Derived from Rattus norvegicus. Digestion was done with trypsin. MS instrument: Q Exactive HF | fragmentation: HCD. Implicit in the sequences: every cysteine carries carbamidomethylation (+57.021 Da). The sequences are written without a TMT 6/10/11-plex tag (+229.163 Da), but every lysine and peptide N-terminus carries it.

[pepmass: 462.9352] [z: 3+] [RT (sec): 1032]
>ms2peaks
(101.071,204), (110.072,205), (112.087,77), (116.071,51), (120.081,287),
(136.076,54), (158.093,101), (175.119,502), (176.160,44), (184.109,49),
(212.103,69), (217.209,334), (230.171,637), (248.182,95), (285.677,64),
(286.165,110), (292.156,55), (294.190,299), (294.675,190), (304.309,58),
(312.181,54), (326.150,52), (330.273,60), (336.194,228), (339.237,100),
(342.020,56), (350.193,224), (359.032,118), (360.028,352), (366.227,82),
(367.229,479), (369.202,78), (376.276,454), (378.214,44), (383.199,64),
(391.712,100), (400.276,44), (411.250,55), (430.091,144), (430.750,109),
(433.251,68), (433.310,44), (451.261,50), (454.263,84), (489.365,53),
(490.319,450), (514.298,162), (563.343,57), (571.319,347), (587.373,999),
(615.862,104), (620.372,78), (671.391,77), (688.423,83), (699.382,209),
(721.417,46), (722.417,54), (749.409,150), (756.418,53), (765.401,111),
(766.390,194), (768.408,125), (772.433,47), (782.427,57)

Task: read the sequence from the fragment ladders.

For the precursor at m/z 462.9352 in charge state 3+, the neutral mass is 1385.784 Da.

For the y series, read from the C-terminus and start from water plus a proton (19.018):
y1 376.276: +357.258 = K(+229.16)
y2 490.319: +114.043 = N
y3 587.373: +97.054 = P
y4 688.423: +101.050 = T
How far from the last y ion to MH+? 698.37 = a gap that this step does not resolve

Start at 1.007 (a proton) and follow the b series from the N-terminus:
b1 367.229: +366.222 = H with the terminal +229.16
b2 514.298: +147.069 = F
b3 571.319: +57.021 = G
b4 699.382: +128.063 = Q

Record: peptide HFGQTPNK, matched; mass 1385.782 Da, calculated.

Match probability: 0.99
Peaks accounted for: Q immonium = 101.071, H immonium = 110.072, F immonium = 120.081, PN-CO internal = 184.109, PN internal = 212.103, cleaved tag = 230.171, y3-NH3²⁺ = 285.677, b3²⁺ = 286.165, y3²⁺ = 294.190, a1 = 339.237, b4²⁺ = 350.193, b1 = 367.229, y1 = 376.276, b5-H2O²⁺ = 391.712, y2 = 490.319, b2 = 514.298, b3 = 571.319, y3 = 587.373, y4-NH3 = 671.391, y4 = 688.423, b4 = 699.382